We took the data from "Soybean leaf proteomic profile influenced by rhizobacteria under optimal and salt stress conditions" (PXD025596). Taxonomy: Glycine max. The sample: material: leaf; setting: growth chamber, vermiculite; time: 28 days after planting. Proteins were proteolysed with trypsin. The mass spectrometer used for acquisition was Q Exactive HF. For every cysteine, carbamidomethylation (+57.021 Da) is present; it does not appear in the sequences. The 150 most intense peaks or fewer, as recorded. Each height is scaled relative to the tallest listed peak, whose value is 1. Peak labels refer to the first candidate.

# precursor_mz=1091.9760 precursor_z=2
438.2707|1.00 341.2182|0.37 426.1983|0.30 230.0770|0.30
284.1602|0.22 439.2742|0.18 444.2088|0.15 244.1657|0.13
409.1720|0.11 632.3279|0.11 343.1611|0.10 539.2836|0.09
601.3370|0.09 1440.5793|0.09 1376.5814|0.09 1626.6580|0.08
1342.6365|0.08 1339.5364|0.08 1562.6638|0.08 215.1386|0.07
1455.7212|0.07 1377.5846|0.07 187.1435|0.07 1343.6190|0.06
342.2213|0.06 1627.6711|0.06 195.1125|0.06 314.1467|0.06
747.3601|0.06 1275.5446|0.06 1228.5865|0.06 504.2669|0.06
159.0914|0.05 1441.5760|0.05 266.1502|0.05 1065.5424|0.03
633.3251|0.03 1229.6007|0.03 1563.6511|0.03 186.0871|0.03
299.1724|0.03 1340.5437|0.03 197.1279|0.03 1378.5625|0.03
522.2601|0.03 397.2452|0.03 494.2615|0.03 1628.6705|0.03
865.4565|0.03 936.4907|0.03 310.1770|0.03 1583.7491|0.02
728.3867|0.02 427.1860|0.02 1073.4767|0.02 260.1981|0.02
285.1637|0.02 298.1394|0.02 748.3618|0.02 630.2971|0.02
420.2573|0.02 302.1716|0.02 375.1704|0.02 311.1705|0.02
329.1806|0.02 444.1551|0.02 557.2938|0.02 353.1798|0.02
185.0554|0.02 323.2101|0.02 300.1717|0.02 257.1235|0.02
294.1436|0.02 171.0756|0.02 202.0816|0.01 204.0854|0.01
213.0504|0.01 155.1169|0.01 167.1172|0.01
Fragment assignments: 426.1983 b4-H2O | 230.0770 b2 | 444.2088 b4 | 632.3279 y6 | 343.1611 b3 | 539.2836 b5-H2O | 1440.5793 y13 | 1376.5814 y13-CH4SO | 1626.6580 y14 | 1339.5364 y12 | 1562.6638 y14-CH4SO | 1377.5846 y13-CH4SO 13C | 1627.6711 y14 13C | 747.3601 y7 | 504.2669 y4 | 159.0914 W immonium | 1441.5760 y13 13C | 1340.5437 y12 13C | 1628.6705 y14 13C2 | 427.1860 b4-NH3 | 1073.4767 y10-CH4SO | 260.1981 y2 | 748.3618 y7 13C | 311.1705 int. NLT-H2O | 329.1806 int. NLT | 557.2938 b5 | 202.0816 a2 | 213.0504 b2-NH3
Suggested sequence: DNLTLWTSDM[+15.9949]QDDGADEIK 99%
Calculated mass: 2181.9372 Da | Matched intensity: 37%
Likely interfering peptide: LSTLGQQINYEAYTYPPPK, 2+, precursor 1092.05. Ions: 244.1657 y2 | 302.1716 b3 | 341.2182 y3 | 438.2707 y4 | 601.3370 y5 | 1228.5865 y10 | 1342.6365 y11 | 1455.7212 y12